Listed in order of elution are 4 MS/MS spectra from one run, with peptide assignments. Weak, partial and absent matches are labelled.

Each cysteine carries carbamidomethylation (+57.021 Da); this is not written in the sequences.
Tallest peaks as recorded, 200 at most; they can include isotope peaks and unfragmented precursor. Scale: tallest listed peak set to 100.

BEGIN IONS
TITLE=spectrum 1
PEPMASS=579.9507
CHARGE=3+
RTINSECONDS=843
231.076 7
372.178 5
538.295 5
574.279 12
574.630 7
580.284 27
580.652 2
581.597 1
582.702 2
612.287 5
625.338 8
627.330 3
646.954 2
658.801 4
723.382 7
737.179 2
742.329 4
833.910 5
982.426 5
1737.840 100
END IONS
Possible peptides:
  APTDNDKGGGSLSYLSR | 90%
Mods: none
Elemental formula: C72H116N22O28
Explained peaks:
- y4, 538.30
- y5, 625.34
- y16++, 833.91
- b7, 742.33
- b11-H2O, 982.43
- precursor-NH3+++, 574.28
- precursor, 1737.84

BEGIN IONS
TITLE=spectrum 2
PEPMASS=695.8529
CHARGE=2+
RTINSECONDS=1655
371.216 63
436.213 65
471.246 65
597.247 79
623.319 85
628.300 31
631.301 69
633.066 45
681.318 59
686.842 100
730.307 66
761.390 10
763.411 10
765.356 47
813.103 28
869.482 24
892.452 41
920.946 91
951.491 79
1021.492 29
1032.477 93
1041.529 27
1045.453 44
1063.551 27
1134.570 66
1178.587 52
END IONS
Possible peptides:
  AGQLEEAEQFIR | 90%
Mods: none
Elemental formula: C60H95N17O21
Explained peaks:
- y6, 763.41
- y7, 892.45
- y8, 1021.49
- y9, 1134.57
- b6, 628.30
- y10-NH3++, 623.32
- b7-H2O, 681.32
- precursor-H2O++, 686.84

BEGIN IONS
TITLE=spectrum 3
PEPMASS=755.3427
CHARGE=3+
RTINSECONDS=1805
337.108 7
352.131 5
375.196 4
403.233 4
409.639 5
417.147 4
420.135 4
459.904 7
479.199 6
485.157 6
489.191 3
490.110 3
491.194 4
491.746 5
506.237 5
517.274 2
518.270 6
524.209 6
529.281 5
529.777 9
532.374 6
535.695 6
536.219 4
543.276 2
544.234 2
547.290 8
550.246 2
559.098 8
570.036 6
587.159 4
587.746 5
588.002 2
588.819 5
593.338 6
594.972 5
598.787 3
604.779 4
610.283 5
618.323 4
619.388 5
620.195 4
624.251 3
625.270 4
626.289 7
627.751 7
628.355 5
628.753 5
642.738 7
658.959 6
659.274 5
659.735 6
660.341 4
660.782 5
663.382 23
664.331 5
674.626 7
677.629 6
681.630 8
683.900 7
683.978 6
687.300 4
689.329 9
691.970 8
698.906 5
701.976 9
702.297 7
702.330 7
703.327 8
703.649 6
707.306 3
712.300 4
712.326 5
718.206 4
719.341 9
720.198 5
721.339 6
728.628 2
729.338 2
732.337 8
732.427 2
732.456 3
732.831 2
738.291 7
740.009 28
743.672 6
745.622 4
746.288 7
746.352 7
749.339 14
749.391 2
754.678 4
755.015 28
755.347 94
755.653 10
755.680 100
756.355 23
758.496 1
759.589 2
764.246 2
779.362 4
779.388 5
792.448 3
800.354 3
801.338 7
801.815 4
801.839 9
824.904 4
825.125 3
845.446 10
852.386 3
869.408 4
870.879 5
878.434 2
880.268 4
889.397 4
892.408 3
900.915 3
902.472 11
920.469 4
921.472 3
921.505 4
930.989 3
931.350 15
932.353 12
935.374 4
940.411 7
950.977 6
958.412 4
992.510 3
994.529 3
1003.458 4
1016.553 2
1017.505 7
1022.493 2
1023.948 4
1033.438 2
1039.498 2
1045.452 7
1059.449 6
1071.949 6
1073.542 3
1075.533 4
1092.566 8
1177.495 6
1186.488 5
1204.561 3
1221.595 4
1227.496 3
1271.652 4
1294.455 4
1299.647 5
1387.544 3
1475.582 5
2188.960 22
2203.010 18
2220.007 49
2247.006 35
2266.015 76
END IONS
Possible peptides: no reliable match

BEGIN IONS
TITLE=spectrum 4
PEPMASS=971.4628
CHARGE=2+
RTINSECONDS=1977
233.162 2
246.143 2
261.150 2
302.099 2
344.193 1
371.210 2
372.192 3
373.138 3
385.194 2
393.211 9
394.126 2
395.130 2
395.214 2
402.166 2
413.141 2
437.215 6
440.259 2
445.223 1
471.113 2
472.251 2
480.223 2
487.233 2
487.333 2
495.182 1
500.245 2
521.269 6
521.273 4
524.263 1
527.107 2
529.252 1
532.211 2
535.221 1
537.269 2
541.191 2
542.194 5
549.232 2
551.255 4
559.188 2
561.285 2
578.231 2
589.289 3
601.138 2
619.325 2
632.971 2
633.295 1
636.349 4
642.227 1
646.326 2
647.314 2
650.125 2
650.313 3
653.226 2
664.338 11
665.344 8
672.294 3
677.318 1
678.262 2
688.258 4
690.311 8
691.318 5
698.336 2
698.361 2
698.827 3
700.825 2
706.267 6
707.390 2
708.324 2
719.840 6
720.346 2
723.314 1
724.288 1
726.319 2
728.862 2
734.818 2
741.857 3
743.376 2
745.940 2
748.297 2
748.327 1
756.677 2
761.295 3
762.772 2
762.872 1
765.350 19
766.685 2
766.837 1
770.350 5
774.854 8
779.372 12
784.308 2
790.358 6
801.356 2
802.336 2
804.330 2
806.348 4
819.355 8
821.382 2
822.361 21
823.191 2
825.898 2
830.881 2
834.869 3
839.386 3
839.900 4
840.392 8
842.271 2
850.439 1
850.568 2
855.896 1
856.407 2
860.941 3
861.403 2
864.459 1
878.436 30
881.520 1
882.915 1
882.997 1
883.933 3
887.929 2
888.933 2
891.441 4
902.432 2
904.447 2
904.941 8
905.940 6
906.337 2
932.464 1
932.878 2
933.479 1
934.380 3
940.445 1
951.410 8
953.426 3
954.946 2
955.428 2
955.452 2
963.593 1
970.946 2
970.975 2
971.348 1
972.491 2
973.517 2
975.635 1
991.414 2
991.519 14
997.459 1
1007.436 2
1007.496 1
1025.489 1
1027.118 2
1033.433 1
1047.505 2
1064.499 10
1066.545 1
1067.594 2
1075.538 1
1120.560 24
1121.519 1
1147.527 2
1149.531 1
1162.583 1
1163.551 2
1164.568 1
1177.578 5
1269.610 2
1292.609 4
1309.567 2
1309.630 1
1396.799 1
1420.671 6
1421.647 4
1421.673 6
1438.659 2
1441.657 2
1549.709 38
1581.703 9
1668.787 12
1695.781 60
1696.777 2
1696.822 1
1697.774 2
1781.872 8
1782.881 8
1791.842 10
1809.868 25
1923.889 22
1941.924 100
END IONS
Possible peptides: no reliable match

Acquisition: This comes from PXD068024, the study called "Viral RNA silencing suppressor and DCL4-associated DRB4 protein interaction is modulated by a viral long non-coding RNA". The sample was prepared from Nicotiana benthamiana. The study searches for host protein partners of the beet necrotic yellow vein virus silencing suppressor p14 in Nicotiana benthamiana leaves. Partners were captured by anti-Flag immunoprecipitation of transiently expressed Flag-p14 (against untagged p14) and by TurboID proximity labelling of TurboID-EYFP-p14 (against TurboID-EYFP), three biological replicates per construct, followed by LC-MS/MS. The sample: material: leaf; treatment: TurboID-EYFP-p14 (bait); extract: streptavidin enrichment of biotinylated proteins; dose: 200 µM biotin; time: 40 h post-infiltration plus 6 h biotin; method: timsTOF Pro 2, DDA. Proteins were cut into peptides with trypsin.